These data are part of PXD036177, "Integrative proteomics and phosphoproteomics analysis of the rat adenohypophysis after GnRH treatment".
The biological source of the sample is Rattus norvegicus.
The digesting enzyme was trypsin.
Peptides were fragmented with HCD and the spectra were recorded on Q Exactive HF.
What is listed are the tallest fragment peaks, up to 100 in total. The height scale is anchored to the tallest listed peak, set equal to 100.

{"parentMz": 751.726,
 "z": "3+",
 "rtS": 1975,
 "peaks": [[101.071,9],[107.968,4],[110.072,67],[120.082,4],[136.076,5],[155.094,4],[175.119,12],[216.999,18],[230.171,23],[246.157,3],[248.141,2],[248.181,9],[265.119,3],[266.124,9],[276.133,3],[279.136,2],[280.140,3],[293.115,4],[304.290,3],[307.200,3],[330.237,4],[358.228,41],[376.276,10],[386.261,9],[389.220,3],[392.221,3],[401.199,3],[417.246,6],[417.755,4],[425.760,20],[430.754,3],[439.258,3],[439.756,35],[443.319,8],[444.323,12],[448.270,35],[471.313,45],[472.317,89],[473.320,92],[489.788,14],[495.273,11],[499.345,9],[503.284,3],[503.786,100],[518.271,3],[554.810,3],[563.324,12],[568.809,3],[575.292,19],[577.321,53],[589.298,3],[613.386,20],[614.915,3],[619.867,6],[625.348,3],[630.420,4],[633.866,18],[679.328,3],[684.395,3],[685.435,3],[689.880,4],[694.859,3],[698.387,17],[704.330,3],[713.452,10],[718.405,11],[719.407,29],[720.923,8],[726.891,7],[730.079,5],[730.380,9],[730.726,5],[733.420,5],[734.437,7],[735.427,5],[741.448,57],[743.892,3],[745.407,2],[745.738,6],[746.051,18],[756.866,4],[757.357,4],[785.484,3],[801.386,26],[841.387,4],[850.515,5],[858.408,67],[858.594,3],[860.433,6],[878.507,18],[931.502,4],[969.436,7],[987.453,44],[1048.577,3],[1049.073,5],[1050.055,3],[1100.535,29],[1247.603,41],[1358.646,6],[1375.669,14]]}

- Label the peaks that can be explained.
    101.07 Imm-Q
  110.07 Imm-H
  120.08 Imm-F
  175.12 y1
  230.17 cleaved tag
  246.16 y2
  248.14 internal QF-CO
  266.12 internal QH
  276.13 internal QF
  386.26 b2
  389.22 internal QFL
  401.20 y8++
  430.75 b6-H2O++
  439.76 b6++
  495.27 b7-NH3++
  499.35 b3
  503.79 b7++
  518.27 y5
  568.81 b8-NH3++
  575.29 y6
  577.32 b8++
  613.39 b4
  625.35 b9-NH3++
  633.87 b9++
  679.33 y13-H2O++
  698.39 b10++
  704.33 y7
  713.45 a5
  726.89 b11++
  741.45 b5
  746.05 precursor-NH3+++
  756.87 y14++
  801.39 y8
  841.39 y9-NH3
  850.52 a6
  858.41 y9
  878.51 b6
  969.44 y10-H2O
  987.45 y10
  1100.54 y11
  1247.60 y12
  1358.65 y13-NH3
  1375.67 y13

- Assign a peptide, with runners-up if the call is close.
  (+229.16)-GVLNQHQFLEGPEGTGNAR
Estimated confidence: high

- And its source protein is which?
  Integrin alpha-2 (Itga2, A0A0G2K470), residues 532 to 550.